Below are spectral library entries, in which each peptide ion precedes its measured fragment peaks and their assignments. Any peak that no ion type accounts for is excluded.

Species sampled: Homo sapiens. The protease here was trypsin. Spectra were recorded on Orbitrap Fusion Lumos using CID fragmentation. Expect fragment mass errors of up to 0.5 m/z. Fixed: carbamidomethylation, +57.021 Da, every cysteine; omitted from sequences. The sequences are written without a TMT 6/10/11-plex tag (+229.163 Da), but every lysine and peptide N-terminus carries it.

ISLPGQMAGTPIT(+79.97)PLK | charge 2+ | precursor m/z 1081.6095
mz 376.24 abund 26.4 = y1
mz 430.26 abund 20.7 = b2
mz 525.37 abund 13.6 = b3-H2O
mz 543.31 abund 49.8 = b3
mz 544.27 abund 20.3 = b3 13C
mz 586.30 abund 100.0 = y3
mz 587.32 abund 38.5 = y3 13C
mz 879.43 abund 83.7 = y6-H3PO4
mz 956.35 abund 21.6 = b7
mz 977.46 abund 20.0 = y6
mz 1037.70 abund 20.0 = y8-H3PO4
mz 1185.48 abund 54.0 = b10
mz 1478.86 abund 33.5 = b13-H3PO4
mz 1504.84 abund 15.3 = y12-H2O
mz 1521.88 abund 21.4 = y13-H3PO4
mz 1523.06 abund 76.0 = y12
Estimated confidence: 0.99

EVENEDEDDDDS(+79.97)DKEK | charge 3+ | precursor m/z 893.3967
mz 376.20 abund 45.8 = y1
mz 431.75 abund 100.0 = y3(2+)
mz 523.77 abund 31.6 = y5-H3PO4(2+)
mz 572.73 abund 35.4 = y5(2+) or y10-H2O(3+)
mz 581.42 abund 94.6 = y6-H3PO4(2+)
mz 638.83 abund 62.3 = y7-H3PO4(2+)
mz 687.99 abund 35.0 = y7(2+)
mz 696.36 abund 31.5 = y8-H3PO4(2+)
mz 945.30 abund 48.7 = b6
mz 1102.89 abund 32.6 = b15-H3PO4(2+)
mz 1111.38 abund 26.6 = y14(2+) or y15-H3PO4(2+)
mz 1189.36 abund 26.9 = b8
mz 1304.36 abund 30.6 = b9
mz 1419.48 abund 37.4 = b10
Estimated confidence: 0.99

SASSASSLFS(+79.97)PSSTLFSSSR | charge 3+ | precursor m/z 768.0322
mz 349.22 abund 20.6 = y3
mz 436.20 abund 75.6 = y4
mz 460.84 abund 20.1 = b8(2+)
mz 534.79 abund 85.7 = y10(2+)
mz 569.22 abund 46.2 = y11-H3PO4(2+) or b10-H3PO4(2+)
mz 583.29 abund 78.0 = y5
mz 617.29 abund 24.5 = b11-H3PO4(2+)
mz 618.27 abund 36.0 = y11(2+) or b10(2+)
mz 633.35 abund 30.2 = b5
mz 643.01 abund 68.9 = y12-H3PO4(2+)
mz 660.97 abund 26.4 = b12-H3PO4(2+)
mz 692.02 abund 70.4 = y12(2+)
mz 696.45 abund 39.0 = y6
mz 720.23 abund 24.6 = b6
mz 748.56 abund 22.3 = y13(2+)
mz 789.29 abund 36.2 = b7-H2O
mz 797.31 abund 27.0 = y7
mz 807.31 abund 38.1 = b7
mz 851.52 abund 100.0 = b15-H2O(2+)
mz 860.25 abund 20.1 = b15(2+)
mz 884.92 abund 80.2 = b16-H3PO4(2+)
mz 920.29 abund 90.7 = b8
mz 925.14 abund 23.8 = b16-H2O(2+)
mz 934.24 abund 74.1 = b16(2+)
mz 971.33 abund 21.9 = y9
mz 1067.53 abund 45.7 = b9
mz 1068.49 abund 45.7 = y10
mz 1136.44 abund 31.0 = b10-H3PO4
mz 1235.41 abund 39.3 = y11
mz 1236.48 abund 25.5 = y11 13C
mz 1284.51 abund 21.3 = y12-H3PO4
Estimated confidence: 0.99